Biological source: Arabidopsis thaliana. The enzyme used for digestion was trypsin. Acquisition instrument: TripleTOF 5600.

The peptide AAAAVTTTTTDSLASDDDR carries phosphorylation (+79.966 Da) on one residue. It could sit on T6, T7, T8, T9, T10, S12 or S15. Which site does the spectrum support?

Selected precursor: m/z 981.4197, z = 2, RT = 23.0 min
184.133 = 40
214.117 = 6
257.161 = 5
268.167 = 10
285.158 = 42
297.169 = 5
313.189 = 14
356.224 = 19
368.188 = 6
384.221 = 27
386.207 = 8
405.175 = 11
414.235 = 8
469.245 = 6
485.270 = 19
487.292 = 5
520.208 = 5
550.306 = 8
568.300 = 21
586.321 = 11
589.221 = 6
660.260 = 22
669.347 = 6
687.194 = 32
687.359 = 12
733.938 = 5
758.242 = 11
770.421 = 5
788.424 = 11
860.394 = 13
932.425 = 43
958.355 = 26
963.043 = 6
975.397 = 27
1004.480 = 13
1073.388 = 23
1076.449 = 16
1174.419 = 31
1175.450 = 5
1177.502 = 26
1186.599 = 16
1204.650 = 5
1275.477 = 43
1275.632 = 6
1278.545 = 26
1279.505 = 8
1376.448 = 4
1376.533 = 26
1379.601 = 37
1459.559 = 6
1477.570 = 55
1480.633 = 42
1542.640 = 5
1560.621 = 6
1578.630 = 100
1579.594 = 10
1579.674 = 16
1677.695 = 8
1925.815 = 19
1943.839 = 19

Checked against y5+ at 687.194, y6+ at 758.242 and b14+ at 1275.632: S15 fits, no fit for S12. ion(s): y5+ at 687.194, y8+ at 958.355 and y9+ at 1073.388 | fits: S15 | does not fit: T10. A modification at S15 accounts for y5+ at 687.194, y8+ at 958.355 and y10+ at 1174.419, whereas one at T9 does not. It sits on S15: AAAAVTTTTTDSLAS(+79.97)DDDR.

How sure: very strong, 99%
Labelled peaks: y3+ = 405.175 | y4+ = 520.208 | y5+ = 687.194 | y6+ = 758.242 | y8+ = 958.355 | y9+ = 1073.388 | y10+ = 1174.419 | y11+ = 1275.477 | y12+ = 1376.533 | y13+ = 1477.570 | y14+ = 1578.630 | y15+ = 1677.695 | b3+ = 214.117 | b4+ = 285.158 | b5+ = 384.221 | b6+ = 485.270 | b7+ = 586.321 | b8+ = 687.359 | b9+ = 788.424 | b11+ = 1004.480 | b14+ = 1275.632 | y5-H3PO4+ = 589.221 | y6-H3PO4+ = 660.260 | y9-H3PO4+ = 975.397 | y10-H3PO4+ = 1076.449 | y11-H3PO4+ = 1177.502 | y12-H3PO4+ = 1278.545 | y13-H3PO4+ = 1379.601 | y13-H2O+ = 1459.559 | y14-H3PO4+ = 1480.633 | y14-H2O+ = 1560.621 | b7-H2O+ = 568.300 | b8-H2O+ = 669.347 | b13-H2O+ = 1186.599 | a4+ = 257.161 | precursor-H3PO4++ = 932.425 | internal AAAV = 313.189